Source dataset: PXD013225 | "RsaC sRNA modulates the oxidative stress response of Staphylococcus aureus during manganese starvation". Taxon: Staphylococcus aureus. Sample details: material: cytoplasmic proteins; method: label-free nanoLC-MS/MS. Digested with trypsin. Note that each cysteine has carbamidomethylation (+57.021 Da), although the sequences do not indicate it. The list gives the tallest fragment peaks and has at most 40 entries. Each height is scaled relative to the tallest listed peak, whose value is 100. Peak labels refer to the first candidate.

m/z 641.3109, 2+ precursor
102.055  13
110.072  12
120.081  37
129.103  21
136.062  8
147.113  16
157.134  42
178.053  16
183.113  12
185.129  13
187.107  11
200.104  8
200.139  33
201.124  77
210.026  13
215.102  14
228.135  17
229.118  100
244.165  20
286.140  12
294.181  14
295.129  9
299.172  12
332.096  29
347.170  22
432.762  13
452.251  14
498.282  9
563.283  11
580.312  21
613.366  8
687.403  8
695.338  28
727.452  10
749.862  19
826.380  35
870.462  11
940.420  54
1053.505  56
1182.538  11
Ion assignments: 102.055 [imm(E)], 120.081 [imm(F)], 129.103 [y1-H2O+], 147.113 [y1+], 200.139 [internal LN-CO], 201.124 [a2+], 228.135 [internal LN], 229.118 [b2+], 294.181 [y2+], 452.251 [y4+], 563.283 [y5-NH3+], 580.312 [y5+], 695.338 [y6+], 826.380 [y7+], 940.420 [y8+], 1053.505 [y9+], 1182.538 [y10+]
Peptide: VELNMDQGTFK [near certain]
Mods: none
Elemental formula: C55H88N14O19S
Calculated monoisotopic mass: 1280.6071 Da
Cleavages seen: 9 of 10